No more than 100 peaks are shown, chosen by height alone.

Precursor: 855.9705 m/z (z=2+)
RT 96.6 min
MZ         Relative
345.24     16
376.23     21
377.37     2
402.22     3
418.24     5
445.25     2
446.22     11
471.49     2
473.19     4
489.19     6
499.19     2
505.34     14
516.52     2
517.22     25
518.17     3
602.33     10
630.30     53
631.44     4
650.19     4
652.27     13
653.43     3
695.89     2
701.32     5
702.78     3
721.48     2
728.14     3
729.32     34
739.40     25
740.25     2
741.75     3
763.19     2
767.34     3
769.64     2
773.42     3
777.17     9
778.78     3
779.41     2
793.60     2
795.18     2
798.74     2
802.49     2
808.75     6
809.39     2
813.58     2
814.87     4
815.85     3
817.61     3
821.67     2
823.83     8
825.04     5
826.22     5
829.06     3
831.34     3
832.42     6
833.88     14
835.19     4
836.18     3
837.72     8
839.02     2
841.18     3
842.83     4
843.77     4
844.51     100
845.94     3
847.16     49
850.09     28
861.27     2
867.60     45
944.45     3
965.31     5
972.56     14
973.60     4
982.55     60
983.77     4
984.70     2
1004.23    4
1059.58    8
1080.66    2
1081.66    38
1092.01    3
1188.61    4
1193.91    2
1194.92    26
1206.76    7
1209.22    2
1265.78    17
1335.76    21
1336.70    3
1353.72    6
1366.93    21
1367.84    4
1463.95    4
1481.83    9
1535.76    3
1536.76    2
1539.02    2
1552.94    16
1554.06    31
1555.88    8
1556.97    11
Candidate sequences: {"(+229.16)-DTALVDQSFEK(+229.16)": "near certain, 99%"}
Modifications: a TMT 6/10/11-plex tag on the N-terminus and a TMT 6/10/11-plex tag on K11
Molecular formula: C70[13C]8H125N15[15N]2O25
Precursor mass error: +1.3 ppm
Explained intensity: 68%
Backbone bonds with an ion: 10 of 10
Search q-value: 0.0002
Protein's organism: Paratrimastix pyriformis
Measured neutral mass: 1709.926 Da
Stretches of unproven order: none
Marked peaks: b1 at 345.24, y1 at 376.23, y1 isotope at 377.37, a2 at 418.24, b2 at 446.22, a3 at 489.19, b3-H2O at 499.19, y2 at 505.34, b3 at 517.22, b3 isotope at 518.17, a4 at 602.33, b4 at 630.30, b4 isotope at 631.44, y3 at 652.27, y3 isotope at 653.43, y4-H2O at 721.48, b5 at 729.32, y4 at 739.40, y4 isotope at 740.25, b6 at 844.51, p-H2O++ at 847.16, y5 at 867.60, b7 at 972.56, b7 isotope at 973.60, y6 at 982.55, b8 at 1059.58, y7 at 1081.66, b9-H2O at 1188.61, y8 at 1194.92, b9 at 1206.76, y9 at 1265.78, b10 at 1335.76, b10 isotope at 1336.70, y10 at 1366.93, y10 isotope at 1367.84

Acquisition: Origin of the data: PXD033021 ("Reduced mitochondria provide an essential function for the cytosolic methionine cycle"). Taxonomy: Paratrimastix pyriformis. Sample details: material: cells; tmt channels: differential centrifugation subcellular fractions (LOPIT). Cleaved with trypsin. Mass spectrometer: Orbitrap Fusion. Fragmentation method: CID. MS2 resolution: low (0.5 m/z tolerance).